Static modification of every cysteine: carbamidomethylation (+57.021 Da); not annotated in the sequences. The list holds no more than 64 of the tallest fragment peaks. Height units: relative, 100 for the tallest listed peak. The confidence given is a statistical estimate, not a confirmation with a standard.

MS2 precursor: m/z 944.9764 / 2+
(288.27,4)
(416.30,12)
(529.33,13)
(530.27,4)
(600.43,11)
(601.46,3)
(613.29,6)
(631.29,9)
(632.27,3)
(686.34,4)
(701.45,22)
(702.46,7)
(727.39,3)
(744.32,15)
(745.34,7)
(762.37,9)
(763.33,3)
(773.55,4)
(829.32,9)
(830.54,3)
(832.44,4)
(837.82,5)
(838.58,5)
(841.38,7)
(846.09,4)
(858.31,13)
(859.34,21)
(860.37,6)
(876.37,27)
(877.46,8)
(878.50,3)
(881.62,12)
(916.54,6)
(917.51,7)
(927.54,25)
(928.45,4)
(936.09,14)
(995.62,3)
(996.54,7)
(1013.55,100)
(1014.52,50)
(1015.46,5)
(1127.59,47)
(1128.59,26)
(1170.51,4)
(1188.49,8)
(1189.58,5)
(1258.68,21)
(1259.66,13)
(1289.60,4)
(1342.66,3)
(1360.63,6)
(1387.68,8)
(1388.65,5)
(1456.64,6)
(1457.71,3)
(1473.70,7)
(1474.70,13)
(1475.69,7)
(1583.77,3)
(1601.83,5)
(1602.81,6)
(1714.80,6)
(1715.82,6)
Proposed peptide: LTEASEMNPSQTALQLR (0.99)
Mods: none
Intensity explained: 84%
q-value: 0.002
Protein: Fibropellin-1 (A0A8W8JHD7)
Location: 582-598
Species: Magallana gigas
Peptide ends: one end was not made by the enzyme
Matched peaks:
m/z 288.27: y2
m/z 416.30: y3
m/z 529.33: y4
m/z 530.27: y4 M+1
m/z 600.43: y5
m/z 601.46: y5 M+1
m/z 613.29: b6-H2O
m/z 631.29: b6
m/z 632.27: b6 M+1
m/z 701.45: y6
m/z 702.46: y6 M+1
m/z 744.32: b7-H2O
m/z 762.37: b7
m/z 763.33: b7 M+1
m/z 773.55: y14++
m/z 837.82: y15++
m/z 858.31: b8-H2O
m/z 859.34: b8-NH3
m/z 860.37: b8-NH3 M+1
m/z 876.37: b8
m/z 877.46: b8 M+1
m/z 916.54: y8
m/z 936.09: parent-H2O++
m/z 995.62: y9-H2O
m/z 996.54: y9-NH3
m/z 1013.55: y9
m/z 1014.52: y9 M+1
m/z 1127.59: y10
m/z 1128.59: y10 M+1
m/z 1170.51: b11-H2O
m/z 1188.49: b11
m/z 1189.58: b11 M+1
m/z 1258.68: y11
m/z 1259.66: y11 M+1
m/z 1289.60: b12
m/z 1342.66: b13-H2O
m/z 1360.63: b13
m/z 1387.68: y12
m/z 1388.65: y12 M+1
m/z 1473.70: b14
m/z 1474.70: y13
m/z 1475.69: y13 M+1
m/z 1583.77: b15-H2O
m/z 1601.83: b15
m/z 1602.81: b15 M+1
m/z 1714.80: b16
m/z 1715.82: b16 M+1

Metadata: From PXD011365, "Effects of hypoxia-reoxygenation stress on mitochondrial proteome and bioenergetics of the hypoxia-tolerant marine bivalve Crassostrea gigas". Source organism: Magallana gigas. Experimental condition: material: gill mitochondria; extract: phosphoprotein-enriched mitochondrial proteins. Digestion of the proteins employed trypsin. Fragmentation type: CID. Fragments were measured at unit resolution, so match them within 0.5 m/z.